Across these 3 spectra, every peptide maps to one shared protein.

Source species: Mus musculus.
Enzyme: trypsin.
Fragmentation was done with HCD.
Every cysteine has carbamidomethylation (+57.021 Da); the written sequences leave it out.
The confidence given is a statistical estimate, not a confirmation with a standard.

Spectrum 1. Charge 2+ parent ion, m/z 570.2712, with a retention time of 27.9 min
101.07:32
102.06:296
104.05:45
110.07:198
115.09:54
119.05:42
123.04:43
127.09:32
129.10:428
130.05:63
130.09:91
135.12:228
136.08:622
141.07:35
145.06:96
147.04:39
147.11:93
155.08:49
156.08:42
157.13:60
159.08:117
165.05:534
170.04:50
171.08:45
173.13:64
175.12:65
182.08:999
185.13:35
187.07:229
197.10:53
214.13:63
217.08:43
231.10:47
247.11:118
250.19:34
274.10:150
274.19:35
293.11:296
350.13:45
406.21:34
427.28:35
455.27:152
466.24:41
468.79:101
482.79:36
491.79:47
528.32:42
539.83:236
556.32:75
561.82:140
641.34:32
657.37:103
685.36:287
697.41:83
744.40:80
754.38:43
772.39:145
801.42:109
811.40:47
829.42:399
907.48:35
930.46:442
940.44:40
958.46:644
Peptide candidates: {"GRLQTESGEY": "firm"}
Assigned peaks: 101.07: imm Q | 102.06: imm E | 136.08: imm Y | 145.06: int SG | 159.08: int GE-CO | 182.08: y1 | 187.07: int GE | 197.10: b2-NH3 | 214.13: b2 | 217.08: int ES | 231.10: int TE | 274.10: int ESG | 293.11: y2-H2O | 350.13: y3-H2O | 406.21: b8-H2O^2+ | 427.28: a4 | 455.27: b4 | 528.32: a5 | 556.32: b5 | 657.37: a6 | 685.36: b6 | 744.40: a7 | 754.38: b7-H2O | 772.39: b7 | 801.42: a8 | 811.40: b8-H2O | 829.42: b8 | 930.46: a9 | 940.44: b9-H2O | 958.46: b9

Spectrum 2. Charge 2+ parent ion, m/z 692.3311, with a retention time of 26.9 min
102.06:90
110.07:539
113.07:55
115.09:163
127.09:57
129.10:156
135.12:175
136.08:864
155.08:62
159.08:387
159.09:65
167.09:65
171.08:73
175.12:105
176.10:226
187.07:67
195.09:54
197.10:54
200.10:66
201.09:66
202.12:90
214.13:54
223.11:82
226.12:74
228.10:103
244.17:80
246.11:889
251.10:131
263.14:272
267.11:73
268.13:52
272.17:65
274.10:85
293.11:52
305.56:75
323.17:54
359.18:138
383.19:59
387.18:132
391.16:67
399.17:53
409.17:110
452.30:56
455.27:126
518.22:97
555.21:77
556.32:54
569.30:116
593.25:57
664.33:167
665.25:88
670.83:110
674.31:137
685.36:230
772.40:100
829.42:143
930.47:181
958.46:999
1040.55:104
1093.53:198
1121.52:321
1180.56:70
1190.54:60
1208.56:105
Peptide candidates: {"GRLQTESGEYSR(cit)": "good"}
Assigned peaks: 102.06: imm E | 136.08: imm Y | 159.08: y1-NH3 | 176.10: y1 | 187.07: int GE | 197.10: b2-NH3 | 214.13: b2 | 223.11: int YS-CO | 246.11: y2-NH3 | 251.10: int YS | 263.14: y2 | 274.10: int ESG | 293.11: int EY | 409.17: y3-NH3 | 455.27: b4 | 556.32: b5 | 685.36: b6 | 772.40: b7 | 829.42: b8 | 930.47: a9 | 958.46: b9 | 1093.53: a10 | 1121.52: b10 | 1180.56: a11 | 1190.54: b11-H2O | 1208.56: b11

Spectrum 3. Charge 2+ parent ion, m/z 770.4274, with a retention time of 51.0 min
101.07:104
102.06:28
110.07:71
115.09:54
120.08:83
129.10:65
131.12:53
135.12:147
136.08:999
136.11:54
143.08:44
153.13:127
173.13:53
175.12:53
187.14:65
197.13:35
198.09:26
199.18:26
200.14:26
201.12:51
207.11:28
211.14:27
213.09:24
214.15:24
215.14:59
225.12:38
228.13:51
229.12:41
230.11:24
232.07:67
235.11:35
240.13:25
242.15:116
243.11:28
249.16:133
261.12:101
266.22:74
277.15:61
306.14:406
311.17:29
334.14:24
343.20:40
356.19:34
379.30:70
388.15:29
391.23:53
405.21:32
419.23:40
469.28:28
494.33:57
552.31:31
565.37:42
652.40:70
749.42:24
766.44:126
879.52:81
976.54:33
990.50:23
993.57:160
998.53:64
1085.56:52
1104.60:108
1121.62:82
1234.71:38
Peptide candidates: {"AAYLQNLNSADLLK(+6)": "firm"}
Assigned peaks: 101.07: imm Q | 115.09: a2 | 135.12: y1-H2O | 136.08: imm Y | 136.11: y1-NH3 | 143.08: b2 | 153.13: y1 | 200.14: int NL-CO | 201.12: int DL-CO | 207.11: int AY-CO | 214.15: int LQ-CO | 228.13: int NL | 229.12: int DL | 235.11: int AY | 242.15: int LQ | 243.11: int QN | 249.16: int YL-CO | 266.22: y2 | 277.15: int YL | 306.14: b3 | 356.19: int LQN | 379.30: y3 | 388.15: int NSAD | 391.23: a4 | 405.21: int YLQ | 419.23: b4 | 469.28: int LQNL | 494.33: y4 | 552.31: y10-H2O^2+ | 565.37: y5 | 652.40: y6 | 749.42: y7-NH3 | 766.44: y7 | 879.52: y8 | 976.54: y9-NH3 | 993.57: y9 | 1104.60: y10-NH3 | 1121.62: y10 | 1234.71: y11

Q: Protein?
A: Myosin-1 (Myh1, Q5SX40).